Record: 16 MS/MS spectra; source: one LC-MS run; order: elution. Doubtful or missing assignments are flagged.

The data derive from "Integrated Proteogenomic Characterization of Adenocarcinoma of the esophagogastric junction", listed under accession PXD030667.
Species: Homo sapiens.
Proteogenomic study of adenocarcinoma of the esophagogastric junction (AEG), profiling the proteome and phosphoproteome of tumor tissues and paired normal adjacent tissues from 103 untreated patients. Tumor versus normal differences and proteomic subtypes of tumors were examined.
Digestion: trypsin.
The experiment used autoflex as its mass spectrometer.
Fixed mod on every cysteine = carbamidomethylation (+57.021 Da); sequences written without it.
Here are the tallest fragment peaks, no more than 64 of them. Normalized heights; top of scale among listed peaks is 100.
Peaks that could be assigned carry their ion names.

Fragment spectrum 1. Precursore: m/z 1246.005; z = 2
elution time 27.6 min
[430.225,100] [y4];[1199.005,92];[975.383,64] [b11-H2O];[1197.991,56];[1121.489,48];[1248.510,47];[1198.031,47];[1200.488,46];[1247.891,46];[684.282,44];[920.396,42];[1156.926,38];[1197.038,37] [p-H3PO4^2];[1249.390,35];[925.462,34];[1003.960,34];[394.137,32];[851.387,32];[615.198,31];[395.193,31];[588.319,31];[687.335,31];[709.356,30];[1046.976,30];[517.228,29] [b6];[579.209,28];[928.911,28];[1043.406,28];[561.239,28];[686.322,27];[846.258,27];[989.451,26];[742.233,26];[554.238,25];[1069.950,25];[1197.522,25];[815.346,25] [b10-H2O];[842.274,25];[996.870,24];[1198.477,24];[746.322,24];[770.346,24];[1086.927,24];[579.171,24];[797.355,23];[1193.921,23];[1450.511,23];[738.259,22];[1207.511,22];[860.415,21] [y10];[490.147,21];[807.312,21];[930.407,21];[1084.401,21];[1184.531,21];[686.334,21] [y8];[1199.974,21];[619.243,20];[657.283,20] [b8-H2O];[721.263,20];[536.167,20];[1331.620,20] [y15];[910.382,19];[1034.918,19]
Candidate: TGSPSSSASACS(ph)PGGM(ox)LSSAGGAPEGK
Chance of being right: 25%
Other candidates: TGS(ph)PSSSASACSPGGM(ox)LSSAGGAPEGK - 10%; TGSPSSSAS(ph)ACSPGGM(ox)LSSAGGAPEGK - 10%; TGSPSSS(ph)ASACSPGGM(ox)LSSAGGAPEGK - 5%; something unlisted - 50%
Too few site-determining ions to place the modification firmly.

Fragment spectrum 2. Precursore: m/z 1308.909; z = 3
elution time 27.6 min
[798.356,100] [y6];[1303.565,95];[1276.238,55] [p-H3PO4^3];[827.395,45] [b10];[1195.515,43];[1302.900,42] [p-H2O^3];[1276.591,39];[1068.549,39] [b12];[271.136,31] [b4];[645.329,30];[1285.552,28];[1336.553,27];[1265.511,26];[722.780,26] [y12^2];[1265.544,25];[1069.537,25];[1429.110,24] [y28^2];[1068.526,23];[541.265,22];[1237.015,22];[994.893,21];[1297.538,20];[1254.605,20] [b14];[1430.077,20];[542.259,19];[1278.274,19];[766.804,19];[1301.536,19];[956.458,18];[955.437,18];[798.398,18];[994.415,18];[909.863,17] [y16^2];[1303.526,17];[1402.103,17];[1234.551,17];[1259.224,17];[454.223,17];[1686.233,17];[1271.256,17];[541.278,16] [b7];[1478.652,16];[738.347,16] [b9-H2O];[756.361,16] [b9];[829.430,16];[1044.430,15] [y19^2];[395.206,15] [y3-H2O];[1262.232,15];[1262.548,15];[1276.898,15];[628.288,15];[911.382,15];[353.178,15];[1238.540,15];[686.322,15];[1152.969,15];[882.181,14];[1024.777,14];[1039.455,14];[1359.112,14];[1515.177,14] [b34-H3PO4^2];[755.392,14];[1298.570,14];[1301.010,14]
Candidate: AAAGAQASQAQLGEAAGPASETPAGTESPHSSAS(ph)PCQEHK
Chance of being right: 55%
Other candidates: AAAGAQASQAQLGEAAGPASETPAGTESPHSS(ph)ASPCQEHK - 10%; AAAGAQASQAQLGEAAGPASETPAGTESPHS(ph)SASPCQEHK - 10%; AAAGAQASQAQLGEAAGPASETPAGTES(ph)PHSSASPCQEHK - 10%
Too few site-determining ions to place the modification firmly.
Protein: Hepatocyte nuclear factor 3-beta (FOXA2, Q9Y261)
Location: 276-315

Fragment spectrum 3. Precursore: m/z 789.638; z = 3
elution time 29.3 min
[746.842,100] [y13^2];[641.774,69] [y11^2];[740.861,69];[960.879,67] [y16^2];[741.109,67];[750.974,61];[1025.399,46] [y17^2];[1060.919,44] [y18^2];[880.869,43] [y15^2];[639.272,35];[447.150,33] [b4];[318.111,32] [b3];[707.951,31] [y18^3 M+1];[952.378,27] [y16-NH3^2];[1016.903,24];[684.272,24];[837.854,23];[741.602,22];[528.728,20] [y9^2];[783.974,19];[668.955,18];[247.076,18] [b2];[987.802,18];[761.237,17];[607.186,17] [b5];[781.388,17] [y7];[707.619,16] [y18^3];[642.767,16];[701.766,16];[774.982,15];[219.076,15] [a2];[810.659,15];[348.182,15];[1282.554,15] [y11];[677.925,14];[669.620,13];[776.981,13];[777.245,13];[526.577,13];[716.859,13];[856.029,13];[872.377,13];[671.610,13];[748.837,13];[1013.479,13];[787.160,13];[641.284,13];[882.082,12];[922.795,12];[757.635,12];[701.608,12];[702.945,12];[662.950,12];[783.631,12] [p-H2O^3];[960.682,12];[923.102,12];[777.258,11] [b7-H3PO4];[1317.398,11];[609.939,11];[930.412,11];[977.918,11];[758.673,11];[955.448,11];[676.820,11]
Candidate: DMAECST(ph)PLPEDCSPTHSPR
Chance of being right: 70%
Other candidates: DMAECS(ph)TPLPEDCSPTHSPR - 15%
Too few site-determining ions to place the modification firmly.
Protein: A-kinase anchor protein 13 (AKAP13, Q12802)
Location: 2385-2404

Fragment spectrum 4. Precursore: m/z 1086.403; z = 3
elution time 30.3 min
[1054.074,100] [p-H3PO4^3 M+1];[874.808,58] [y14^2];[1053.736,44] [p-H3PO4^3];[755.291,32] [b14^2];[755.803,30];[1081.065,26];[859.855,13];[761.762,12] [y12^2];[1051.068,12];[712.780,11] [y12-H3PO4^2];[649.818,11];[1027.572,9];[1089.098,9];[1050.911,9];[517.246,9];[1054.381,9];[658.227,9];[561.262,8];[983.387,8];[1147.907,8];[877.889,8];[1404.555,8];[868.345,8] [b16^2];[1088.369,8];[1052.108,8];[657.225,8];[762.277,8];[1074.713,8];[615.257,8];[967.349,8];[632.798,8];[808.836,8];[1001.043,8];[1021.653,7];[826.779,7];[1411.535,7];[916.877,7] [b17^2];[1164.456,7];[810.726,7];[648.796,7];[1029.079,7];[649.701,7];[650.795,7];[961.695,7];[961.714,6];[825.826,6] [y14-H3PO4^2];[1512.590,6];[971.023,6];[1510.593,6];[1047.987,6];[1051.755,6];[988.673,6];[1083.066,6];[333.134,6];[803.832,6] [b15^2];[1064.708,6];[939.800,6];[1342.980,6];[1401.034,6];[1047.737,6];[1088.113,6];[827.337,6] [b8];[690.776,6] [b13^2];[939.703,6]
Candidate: CPAPGDTQHSEEAEPEPSQEAES(ph)GS(ph)WER
Chance of being right: 40%
Other candidates: CPAPGDTQHSEEAEPEPS(ph)QEAES(ph)GSWER - 15%; CPAPGDTQHSEEAEPEPS(ph)QEAESGS(ph)WER - 5%; something unlisted - 40%
Too few site-determining ions to place the modification firmly.

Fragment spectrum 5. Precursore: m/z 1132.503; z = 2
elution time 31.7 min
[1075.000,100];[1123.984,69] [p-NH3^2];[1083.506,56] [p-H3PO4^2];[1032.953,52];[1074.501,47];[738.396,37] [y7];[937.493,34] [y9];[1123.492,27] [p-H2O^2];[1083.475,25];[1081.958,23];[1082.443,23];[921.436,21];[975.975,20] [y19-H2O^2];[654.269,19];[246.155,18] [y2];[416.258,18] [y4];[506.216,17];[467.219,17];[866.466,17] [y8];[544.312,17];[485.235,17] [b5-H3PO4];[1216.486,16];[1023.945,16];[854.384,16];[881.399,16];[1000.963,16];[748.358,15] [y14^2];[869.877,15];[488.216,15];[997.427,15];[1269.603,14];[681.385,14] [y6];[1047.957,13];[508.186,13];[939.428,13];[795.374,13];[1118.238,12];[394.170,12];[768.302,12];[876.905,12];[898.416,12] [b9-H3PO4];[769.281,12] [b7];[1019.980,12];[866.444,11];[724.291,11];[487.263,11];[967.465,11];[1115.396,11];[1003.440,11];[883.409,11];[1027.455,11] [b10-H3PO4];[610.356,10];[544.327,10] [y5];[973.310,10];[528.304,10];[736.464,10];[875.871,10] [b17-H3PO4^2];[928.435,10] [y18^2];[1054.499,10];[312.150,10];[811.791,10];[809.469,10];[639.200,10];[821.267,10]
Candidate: QS(ph)LSSADNLESDAQGHQVAAR
Chance of being right: 40%
Other candidates: QSLSS(ph)ADNLESDAQGHQVAAR - 30%; QSLS(ph)SADNLESDAQGHQVAAR - 20%; QSLSSADNLES(ph)DAQGHQVAAR - 5%
Too few site-determining ions to place the modification firmly.
Protein: Brefeldin A-inhibited guanine nucleotide-exchange protein 2 (ARFGEF2, Q9Y6D5)
Location: 345-365

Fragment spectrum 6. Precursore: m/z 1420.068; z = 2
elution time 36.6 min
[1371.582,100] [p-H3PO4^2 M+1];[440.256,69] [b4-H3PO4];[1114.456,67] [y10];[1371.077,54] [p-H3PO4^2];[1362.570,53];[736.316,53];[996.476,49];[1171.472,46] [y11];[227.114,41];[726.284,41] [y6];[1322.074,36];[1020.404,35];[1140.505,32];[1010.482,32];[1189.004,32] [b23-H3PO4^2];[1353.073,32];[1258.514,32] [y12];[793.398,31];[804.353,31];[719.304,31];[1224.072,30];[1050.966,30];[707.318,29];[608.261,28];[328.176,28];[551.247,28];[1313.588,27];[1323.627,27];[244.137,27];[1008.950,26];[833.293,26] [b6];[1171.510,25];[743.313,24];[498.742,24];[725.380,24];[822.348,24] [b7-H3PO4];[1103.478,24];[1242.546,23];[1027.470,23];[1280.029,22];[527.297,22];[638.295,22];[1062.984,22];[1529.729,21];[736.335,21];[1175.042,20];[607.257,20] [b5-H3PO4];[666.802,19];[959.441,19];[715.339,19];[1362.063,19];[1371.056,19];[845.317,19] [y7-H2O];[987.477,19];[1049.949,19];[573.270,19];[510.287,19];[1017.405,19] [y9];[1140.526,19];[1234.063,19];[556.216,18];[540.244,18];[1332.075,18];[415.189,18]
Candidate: S(ph)RTLS(ph)QSSESGTLSSGPPGHTMEVSC
Chance of being right: 40%
Other candidates: S(ph)RTLSQS(ph)SESGTLSSGPPGHTMEVSC - 15%; S(ph)RTLSQSSESGTLS(ph)SGPPGHTMEVSC - 5%; S(ph)RTLSQSSESGT(ph)LSSGPPGHTMEVSC - 5%; something unlisted - 35%
Too few site-determining ions to place the modification firmly.

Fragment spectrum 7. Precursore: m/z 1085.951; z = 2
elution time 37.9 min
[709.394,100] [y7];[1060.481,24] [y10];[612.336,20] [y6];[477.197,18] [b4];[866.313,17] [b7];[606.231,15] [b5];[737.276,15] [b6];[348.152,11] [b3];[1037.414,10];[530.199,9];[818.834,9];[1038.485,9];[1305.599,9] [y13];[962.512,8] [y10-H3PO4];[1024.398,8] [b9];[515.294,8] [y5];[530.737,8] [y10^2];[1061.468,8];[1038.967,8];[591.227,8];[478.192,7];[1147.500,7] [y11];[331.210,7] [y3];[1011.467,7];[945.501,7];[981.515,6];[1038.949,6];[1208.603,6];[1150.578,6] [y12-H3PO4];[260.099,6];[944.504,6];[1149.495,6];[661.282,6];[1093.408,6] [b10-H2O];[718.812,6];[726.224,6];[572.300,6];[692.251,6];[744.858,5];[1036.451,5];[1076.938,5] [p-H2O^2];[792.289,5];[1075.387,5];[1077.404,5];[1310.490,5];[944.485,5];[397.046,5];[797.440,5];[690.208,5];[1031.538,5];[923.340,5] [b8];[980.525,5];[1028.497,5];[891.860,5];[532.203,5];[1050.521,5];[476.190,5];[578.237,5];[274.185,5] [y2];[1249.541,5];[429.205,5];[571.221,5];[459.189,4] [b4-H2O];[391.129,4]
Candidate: EAFEEMEGTSPSS(ph)PPPSGVR
Chance of being right: 85%
Other candidates: EAFEEMEGTSPS(ph)SPPPSGVR - 10%
Too few site-determining ions to place the modification firmly.
Modifications: phosphorylation on S13
Intensity explained: 55%
Protein: Tensin-1 (TNS1, Q9HBL0)
Location: 1076-1095

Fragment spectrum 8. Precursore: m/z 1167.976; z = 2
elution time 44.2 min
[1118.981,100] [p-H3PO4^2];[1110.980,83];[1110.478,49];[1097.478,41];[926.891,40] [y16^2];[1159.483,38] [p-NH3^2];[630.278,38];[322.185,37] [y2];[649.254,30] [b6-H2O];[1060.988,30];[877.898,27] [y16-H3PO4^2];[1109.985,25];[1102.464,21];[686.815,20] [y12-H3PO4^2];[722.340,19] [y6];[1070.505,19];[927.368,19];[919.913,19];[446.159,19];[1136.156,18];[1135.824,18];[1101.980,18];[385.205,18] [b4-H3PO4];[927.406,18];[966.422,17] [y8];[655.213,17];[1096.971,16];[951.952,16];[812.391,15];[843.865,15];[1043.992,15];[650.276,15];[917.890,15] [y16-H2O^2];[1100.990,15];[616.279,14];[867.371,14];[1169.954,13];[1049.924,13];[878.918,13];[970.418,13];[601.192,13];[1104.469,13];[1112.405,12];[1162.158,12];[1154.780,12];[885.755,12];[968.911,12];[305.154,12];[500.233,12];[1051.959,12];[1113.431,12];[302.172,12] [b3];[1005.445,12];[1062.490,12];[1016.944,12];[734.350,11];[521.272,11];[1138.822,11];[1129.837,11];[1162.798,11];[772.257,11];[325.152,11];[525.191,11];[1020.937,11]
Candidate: LSTT(ph)PSPTSS(ph)LHEDGVEDFR
Chance of being right: 50%
Other candidates: LSTT(ph)PSPTS(ph)SLHEDGVEDFR - 15%; LSTT(ph)PS(ph)PTSSLHEDGVEDFR - 15%; something unlisted - 20%
Too few site-determining ions to place the modification firmly.

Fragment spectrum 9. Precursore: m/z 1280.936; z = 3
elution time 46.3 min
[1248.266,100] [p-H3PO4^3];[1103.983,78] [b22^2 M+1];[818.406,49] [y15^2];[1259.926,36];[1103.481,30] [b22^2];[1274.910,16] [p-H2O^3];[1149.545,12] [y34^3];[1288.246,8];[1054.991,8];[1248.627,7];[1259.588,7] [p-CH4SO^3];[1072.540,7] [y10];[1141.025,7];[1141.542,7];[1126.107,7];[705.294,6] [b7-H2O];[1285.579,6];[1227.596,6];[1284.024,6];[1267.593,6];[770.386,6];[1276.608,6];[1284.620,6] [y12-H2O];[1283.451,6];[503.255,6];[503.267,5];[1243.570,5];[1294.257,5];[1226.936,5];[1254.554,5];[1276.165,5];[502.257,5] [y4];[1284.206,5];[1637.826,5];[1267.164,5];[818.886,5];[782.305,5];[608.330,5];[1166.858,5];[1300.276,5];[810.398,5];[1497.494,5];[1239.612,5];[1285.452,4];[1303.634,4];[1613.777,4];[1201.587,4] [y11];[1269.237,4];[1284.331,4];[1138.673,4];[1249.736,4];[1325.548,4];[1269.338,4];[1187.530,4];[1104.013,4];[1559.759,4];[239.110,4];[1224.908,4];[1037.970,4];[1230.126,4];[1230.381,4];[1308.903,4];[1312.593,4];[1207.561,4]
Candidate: NIS(ph)AGSLGSLLGHHHGQGAESDPHVTEPLM(ox)GGVPETR
Chance of being right: 45%
Other candidates: NISAGS(ph)LGSLLGHHHGQGAESDPHVTEPLM(ox)GGVPETR - 15%; something unlisted - 40%
Too few site-determining ions to place the modification firmly.

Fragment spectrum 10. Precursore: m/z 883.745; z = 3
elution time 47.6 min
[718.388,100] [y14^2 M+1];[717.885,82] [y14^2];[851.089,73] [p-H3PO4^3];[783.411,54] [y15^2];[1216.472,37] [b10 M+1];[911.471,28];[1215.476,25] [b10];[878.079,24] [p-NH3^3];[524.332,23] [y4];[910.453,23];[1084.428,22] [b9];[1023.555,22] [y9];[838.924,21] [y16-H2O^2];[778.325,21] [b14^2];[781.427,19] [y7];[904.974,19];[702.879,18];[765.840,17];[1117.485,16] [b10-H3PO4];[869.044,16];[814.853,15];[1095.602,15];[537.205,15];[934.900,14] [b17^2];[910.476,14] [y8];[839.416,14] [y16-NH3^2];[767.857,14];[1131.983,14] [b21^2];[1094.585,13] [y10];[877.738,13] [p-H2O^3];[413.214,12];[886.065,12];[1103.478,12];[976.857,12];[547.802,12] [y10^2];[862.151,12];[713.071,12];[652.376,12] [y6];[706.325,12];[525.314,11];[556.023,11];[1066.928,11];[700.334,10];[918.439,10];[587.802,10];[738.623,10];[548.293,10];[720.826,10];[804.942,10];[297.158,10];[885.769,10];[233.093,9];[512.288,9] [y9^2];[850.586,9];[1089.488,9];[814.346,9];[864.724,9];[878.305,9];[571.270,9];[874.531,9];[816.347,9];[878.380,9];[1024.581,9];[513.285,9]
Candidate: RQES(ph)SSSLEMPSGVALEEGAHVLR
Chance of being right: 25%
Other candidates: RQESS(ph)SSLEMPSGVALEEGAHVLR - 25%; RQESSS(ph)SLEMPSGVALEEGAHVLR - 20%; RQESSSS(ph)LEMPSGVALEEGAHVLR - 15%
Too few site-determining ions to place the modification firmly.
Protein: Trafficking protein particle complex subunit 10 (TRAPPC10, P48553)
Location: 705-728

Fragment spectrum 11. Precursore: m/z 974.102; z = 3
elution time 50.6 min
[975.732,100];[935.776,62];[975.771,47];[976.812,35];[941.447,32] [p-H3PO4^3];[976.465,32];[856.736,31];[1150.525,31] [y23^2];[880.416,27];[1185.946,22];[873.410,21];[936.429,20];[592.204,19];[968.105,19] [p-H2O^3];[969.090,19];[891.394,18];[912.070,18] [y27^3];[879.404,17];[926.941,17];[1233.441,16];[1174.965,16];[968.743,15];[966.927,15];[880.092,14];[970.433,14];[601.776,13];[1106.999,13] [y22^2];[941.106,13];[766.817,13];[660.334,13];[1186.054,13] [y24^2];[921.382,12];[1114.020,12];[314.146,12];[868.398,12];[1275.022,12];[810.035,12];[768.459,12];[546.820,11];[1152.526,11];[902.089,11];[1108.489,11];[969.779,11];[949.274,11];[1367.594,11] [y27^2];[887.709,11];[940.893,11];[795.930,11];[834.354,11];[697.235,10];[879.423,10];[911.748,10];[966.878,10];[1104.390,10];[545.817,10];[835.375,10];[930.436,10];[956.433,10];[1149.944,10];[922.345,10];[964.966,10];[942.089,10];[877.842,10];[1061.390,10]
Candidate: VSS(ph)PVASGMSSPSGGSTVSFSHTLPDFSK
Chance of being right: 50%
Other candidates: VS(ph)SPVASGMSSPSGGSTVSFSHTLPDFSK - 10%; something unlisted - 40%
Too few site-determining ions to place the modification firmly.

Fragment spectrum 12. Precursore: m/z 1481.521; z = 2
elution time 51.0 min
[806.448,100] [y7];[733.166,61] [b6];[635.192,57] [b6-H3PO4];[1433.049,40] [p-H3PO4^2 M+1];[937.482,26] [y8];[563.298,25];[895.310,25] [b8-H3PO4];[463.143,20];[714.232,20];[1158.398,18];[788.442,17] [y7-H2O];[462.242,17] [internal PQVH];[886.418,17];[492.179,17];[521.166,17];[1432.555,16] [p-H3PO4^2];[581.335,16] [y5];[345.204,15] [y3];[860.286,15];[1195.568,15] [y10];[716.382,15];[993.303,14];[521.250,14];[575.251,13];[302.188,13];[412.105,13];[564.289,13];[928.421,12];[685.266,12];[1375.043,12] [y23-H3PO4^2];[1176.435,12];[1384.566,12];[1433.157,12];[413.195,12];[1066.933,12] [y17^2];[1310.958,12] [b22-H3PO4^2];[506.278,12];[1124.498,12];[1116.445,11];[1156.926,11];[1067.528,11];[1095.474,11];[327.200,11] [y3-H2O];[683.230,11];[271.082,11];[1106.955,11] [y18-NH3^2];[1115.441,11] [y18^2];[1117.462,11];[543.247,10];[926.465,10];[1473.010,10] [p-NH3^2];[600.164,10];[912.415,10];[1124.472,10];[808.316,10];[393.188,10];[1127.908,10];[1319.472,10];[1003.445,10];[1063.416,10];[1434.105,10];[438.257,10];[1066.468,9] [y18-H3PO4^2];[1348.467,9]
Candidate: DGDS(ph)YDPYDFS(ph)DTEEEMPQVHTPK
Chance of being right: 60%
Other candidates: DGDS(ph)YDPYDFSDT(ph)EEEMPQVHTPK - 20%; DGDSY(ph)DPYDFS(ph)DTEEEMPQVHTPK - 5%; something unlisted - 15%
Too few site-determining ions to place the modification firmly.

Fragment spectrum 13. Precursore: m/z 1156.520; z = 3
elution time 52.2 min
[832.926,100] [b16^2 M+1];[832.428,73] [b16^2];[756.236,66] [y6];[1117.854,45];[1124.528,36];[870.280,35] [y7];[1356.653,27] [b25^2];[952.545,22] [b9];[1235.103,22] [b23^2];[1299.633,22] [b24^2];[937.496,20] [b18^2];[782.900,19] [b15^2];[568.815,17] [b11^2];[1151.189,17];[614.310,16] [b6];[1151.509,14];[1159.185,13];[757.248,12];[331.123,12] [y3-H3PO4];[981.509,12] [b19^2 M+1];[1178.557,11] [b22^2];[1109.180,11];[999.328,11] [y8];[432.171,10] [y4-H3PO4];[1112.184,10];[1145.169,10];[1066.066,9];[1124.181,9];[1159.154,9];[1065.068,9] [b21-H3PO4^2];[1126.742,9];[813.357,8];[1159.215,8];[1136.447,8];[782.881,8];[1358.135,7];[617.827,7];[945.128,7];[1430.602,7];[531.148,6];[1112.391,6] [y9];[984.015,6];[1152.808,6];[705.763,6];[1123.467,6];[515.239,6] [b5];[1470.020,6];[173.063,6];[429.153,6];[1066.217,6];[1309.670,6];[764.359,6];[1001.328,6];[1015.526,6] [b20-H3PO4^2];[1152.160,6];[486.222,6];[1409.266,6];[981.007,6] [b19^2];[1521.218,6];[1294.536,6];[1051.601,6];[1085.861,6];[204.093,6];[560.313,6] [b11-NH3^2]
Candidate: KSPSDVKPLPSPDTDVPLSS(ph)VEIENPETS(ph)DQ
Chance of being right: 75%
Other candidates: KSPSDVKPLPSPDTDVPLS(ph)SVEIENPETS(ph)DQ - 15%; KSPSDVKPLPSPDTDVPLSS(ph)VEIENPET(ph)SDQ - 10%
Too few site-determining ions to place the modification firmly.
Protein: Glycophorin-A (GYPA, P02724)
Location: 120-150

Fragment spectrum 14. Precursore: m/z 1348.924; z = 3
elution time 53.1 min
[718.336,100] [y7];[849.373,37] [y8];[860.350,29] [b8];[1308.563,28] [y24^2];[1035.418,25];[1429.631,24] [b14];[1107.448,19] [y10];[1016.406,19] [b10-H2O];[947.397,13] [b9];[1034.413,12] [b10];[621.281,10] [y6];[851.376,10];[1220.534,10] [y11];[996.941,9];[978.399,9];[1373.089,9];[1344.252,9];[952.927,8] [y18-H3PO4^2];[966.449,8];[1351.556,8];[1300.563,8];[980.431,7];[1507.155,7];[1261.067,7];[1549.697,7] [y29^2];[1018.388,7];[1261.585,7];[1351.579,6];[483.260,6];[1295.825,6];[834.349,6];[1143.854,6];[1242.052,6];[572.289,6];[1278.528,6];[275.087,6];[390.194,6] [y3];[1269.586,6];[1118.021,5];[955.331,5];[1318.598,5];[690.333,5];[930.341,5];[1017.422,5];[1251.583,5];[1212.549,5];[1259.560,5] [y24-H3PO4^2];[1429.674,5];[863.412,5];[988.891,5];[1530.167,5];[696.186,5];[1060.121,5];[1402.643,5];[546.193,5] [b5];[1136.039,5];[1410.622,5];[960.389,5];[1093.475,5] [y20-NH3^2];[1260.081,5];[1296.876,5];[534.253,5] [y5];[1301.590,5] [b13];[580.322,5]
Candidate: NQMGDSNISSPGLQPSTQLSNLGS(ph)TETLEEMPSGSQDK
Chance of being right: 35%
Other candidates: NQMGDSNISSPGLQPSTQLSNLGST(ph)ETLEEMPSGSQDK - 20%; NQMGDSNISSPGLQPSTQLSNLGSTET(ph)LEEMPSGSQDK - 20%; NQMGDSNISSPGLQPSTQLS(ph)NLGSTETLEEMPSGSQDK - 5%; something unlisted - 20%
Too few site-determining ions to place the modification firmly.
Protein: mRNA-decapping enzyme 1A (DCP1A, Q9NPI6)
Location: 171-208

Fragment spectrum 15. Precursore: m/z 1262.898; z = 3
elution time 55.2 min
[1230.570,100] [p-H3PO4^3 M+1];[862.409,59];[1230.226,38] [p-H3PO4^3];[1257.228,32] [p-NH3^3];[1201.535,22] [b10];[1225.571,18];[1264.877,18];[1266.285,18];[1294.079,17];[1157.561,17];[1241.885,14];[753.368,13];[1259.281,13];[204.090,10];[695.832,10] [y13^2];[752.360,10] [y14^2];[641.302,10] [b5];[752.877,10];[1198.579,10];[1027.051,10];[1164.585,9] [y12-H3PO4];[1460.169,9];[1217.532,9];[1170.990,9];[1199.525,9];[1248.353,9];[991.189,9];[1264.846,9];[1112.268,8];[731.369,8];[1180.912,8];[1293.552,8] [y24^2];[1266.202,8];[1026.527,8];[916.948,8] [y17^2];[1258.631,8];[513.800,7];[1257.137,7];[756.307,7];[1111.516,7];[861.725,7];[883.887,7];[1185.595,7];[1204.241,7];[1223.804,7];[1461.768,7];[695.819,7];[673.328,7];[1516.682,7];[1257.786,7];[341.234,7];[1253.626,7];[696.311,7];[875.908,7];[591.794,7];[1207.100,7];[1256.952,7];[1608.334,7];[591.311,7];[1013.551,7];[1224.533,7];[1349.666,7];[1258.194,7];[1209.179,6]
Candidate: HNLFEDNM(ox)ALPS(ph)ESVSSLTDLKPPTGSNQAS(ph)PAR
Chance of being right: 10%
Other candidates: HNLFEDNM(ox)ALPSES(ph)VSSLTDLKPPTGSNQAS(ph)PAR - 5%; HNLFEDNM(ox)ALPSESVSS(ph)LTDLKPPTGSNQAS(ph)PAR - 5%; HNLFEDNM(ox)ALPSESVS(ph)SLTDLKPPTGSNQAS(ph)PAR - 5%; something unlisted - 75%
Too few site-determining ions to place the modification firmly.

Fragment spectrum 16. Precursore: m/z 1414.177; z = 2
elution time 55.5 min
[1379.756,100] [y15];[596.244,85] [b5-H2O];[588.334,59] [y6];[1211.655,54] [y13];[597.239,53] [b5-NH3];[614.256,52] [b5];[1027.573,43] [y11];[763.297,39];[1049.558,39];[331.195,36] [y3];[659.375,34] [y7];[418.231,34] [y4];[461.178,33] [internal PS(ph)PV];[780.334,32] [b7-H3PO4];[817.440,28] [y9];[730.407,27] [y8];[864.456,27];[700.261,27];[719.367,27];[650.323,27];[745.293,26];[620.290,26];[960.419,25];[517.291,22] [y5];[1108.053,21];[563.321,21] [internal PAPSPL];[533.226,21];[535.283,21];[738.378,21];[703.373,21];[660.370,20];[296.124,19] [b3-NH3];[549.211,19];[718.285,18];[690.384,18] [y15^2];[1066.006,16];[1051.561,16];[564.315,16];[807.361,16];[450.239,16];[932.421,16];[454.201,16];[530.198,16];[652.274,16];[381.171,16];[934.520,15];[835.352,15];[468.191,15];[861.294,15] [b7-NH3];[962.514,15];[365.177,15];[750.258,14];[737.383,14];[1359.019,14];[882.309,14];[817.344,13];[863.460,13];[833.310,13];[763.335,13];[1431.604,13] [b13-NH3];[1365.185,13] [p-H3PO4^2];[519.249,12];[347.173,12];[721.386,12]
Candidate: QPSWDPS(ph)PVSSTVPAPSPLSAAAVSPSK
Chance of being right: 30%
Other candidates: QPSWDPSPVSS(ph)TVPAPSPLSAAAVSPSK - 20%; QPSWDPSPVSST(ph)VPAPSPLSAAAVSPSK - 20%; QPSWDPSPVS(ph)STVPAPSPLSAAAVSPSK - 20%
Too few site-determining ions to place the modification firmly.
Protein: Reticulon-4 (RTN4, Q9NQC3)
Location: 105-132